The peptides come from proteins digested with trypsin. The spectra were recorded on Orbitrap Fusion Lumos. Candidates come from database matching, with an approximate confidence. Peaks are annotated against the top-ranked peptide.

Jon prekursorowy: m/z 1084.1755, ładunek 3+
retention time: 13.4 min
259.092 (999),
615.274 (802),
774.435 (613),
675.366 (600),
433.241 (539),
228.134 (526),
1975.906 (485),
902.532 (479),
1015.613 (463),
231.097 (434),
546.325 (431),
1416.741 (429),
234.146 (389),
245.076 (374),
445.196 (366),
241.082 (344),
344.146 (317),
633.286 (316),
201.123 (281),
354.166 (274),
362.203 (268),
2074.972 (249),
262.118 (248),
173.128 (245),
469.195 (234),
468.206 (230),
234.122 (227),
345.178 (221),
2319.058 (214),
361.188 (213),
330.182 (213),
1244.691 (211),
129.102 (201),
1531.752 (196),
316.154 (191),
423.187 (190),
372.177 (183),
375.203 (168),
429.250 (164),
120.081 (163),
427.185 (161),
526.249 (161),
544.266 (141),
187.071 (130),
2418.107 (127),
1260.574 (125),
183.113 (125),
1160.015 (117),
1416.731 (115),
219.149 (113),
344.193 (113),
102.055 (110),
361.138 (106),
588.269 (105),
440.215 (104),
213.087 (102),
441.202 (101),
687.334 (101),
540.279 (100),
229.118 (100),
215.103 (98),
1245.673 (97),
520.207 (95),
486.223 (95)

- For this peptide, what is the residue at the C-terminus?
  Lysine, i.e. K.

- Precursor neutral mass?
  The calculation (m/z − 1.00728) × 3 returns 3249.505 Da.

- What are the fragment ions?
  234.146,y2 +SK
362.203,y3 +Q
433.241,y4 +A
546.325,y5 +L
675.366,y6 +E
774.435,y7 +V
902.532,y8 +K
1015.613,y9 +L
1244.691,y11 +ND
1416.731,y13 +GD
1531.752,y14 +D
1975.906,y18
2074.972,y19 +V
2319.058,y21 +DE
1160.015,y21++
2418.107,y22 +V
259.092,b2 +EE
372.177,b3 +L
486.223,b4 +N
633.286,b5 +F
129.102,y1-H2O
344.193,y3-H2O
345.178,y3-NH3
241.082,b2-H2O
354.166,b3-H2O
468.206,b4-H2O
469.195,b4-NH3
615.274,b5-H2O
102.055,a1
231.097,a2
173.128,int VT-CO
183.113,int VT-H2O
187.071,int GE
201.123,int VT
215.103,int VD
228.134,int LN
229.118,int EV
234.122,int NF-CO
245.076,int DE
262.118,int NF
344.146,int VDE
361.188,int NFV
375.203,int LNF
445.196,int TVDE
120.081,F immonium

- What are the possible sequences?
  EELNFVTVDEVGEEEDGDNDLKVELAQSK
Match confidence: very high

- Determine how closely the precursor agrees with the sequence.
  Error in ppm: -0.1 (calculated m/z 1084.1756).

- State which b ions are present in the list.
  b2, b3, b4 and b5.

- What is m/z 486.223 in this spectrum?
  The ion b4 accounts for m/z 486.223: the first 4 residues (EELN), charge 1+.